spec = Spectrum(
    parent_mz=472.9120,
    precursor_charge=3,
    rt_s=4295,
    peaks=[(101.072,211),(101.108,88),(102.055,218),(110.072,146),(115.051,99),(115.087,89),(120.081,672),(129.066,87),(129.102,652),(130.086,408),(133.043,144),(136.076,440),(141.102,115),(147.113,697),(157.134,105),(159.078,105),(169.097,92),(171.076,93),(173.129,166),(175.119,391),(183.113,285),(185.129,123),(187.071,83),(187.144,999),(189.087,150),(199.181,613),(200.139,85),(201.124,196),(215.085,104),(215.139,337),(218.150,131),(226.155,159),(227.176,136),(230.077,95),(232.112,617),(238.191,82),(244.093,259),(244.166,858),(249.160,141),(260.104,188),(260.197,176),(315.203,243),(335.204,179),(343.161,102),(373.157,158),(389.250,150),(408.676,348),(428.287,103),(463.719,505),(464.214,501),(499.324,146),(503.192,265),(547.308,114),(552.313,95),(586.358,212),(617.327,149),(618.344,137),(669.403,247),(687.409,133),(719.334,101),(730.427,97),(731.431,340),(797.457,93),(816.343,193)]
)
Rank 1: C[+57.0215]VGGEVGATSALAPK (99%)
Modifications: carbamidomethylation on C1 | Theoretical neutral mass: 1415.7079 Da | Intensity explained: 37% | Cleavages seen: 9 of 14 | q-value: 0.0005
Peak labels:
m/z 244.166: y2
m/z 147.113: y1
m/z 129.102: y1-H2O
m/z 232.112: a2
m/z 130.086: y1-NH3
m/z 503.192: b5
m/z 244.093: internal GGE
m/z 315.203: y3
m/z 102.055: imm E
m/z 586.358: y6
m/z 260.104: b2
m/z 335.204: y7-H2O(2+)
m/z 226.155: y2-H2O
m/z 499.324: y5
m/z 133.043: a1
m/z 687.409: y7
m/z 428.287: y4
m/z 343.161: internal VGGE
m/z 797.457: y9-H2O
m/z 101.108: imm K

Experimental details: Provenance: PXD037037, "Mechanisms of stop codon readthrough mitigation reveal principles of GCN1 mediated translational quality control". Species in the dataset: Caenorhabditis elegans and Homo sapiens. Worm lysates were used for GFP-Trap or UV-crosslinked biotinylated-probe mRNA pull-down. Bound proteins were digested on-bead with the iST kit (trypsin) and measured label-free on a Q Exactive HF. Digest: trypsin. The measurements used Q Exactive HF as the mass spectrometer and HCD for fragmentation.